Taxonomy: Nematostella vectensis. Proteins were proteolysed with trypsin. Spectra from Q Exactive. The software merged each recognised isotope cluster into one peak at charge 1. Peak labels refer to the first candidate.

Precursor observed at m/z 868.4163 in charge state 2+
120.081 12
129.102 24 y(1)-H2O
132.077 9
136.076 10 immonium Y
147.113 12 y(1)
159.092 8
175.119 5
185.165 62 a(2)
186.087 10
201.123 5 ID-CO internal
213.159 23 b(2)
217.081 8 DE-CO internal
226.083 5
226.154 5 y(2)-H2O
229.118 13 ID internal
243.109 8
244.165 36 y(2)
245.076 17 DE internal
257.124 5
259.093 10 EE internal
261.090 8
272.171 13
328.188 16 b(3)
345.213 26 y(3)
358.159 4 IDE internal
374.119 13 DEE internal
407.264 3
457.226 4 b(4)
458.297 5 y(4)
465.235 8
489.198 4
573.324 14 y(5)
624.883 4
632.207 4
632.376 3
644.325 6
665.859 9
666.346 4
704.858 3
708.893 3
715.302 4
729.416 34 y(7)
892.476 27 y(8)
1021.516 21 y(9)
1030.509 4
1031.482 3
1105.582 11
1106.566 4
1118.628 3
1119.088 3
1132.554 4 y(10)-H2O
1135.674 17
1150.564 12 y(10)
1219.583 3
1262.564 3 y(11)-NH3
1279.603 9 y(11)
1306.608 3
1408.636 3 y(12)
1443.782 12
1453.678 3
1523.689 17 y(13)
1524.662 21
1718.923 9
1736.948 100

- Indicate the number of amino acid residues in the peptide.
  Residue count: 15.

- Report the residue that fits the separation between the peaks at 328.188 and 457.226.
  Peak-to-peak difference 129.038; matches glutamate (E), residue mass 129.043.

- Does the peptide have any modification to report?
  No, none.

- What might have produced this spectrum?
  1. VIDEEEEYGVDITPK (0.99)

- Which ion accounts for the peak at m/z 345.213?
  For m/z 345.213, the assignment is y(3): the last 3 residues (TPK), charge 1+.